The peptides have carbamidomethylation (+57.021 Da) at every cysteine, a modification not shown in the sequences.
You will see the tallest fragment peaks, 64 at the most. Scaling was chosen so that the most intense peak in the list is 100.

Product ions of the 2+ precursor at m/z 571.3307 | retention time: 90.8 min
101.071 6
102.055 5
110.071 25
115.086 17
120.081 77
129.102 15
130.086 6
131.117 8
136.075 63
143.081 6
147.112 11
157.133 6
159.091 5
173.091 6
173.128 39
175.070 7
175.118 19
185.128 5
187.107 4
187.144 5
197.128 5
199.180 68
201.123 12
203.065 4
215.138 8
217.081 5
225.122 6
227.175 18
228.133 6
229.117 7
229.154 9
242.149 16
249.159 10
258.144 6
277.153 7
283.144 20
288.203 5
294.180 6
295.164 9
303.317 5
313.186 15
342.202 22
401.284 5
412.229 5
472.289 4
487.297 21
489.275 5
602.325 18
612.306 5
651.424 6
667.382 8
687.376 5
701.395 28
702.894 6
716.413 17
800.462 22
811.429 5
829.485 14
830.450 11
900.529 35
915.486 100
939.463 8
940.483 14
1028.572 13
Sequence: IIDVVDQALR
P(correct): 99%
Could also be: none found
Mods: none
Matched intensity: 37%
Cleavages seen: 8 of 9
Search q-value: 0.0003
Assignments: Imm-Q = 101.071, y1 = 175.118, a2 = 199.180, b2 = 227.175, y2 = 288.203, int QAL = 313.186, b3 = 342.202, y4 = 487.297, y5 = 602.325, y6 = 701.395, y7 = 800.462, y8 = 915.486, y9 = 1028.572

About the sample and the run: The protease used was trypsin. Dissociation method: HCD.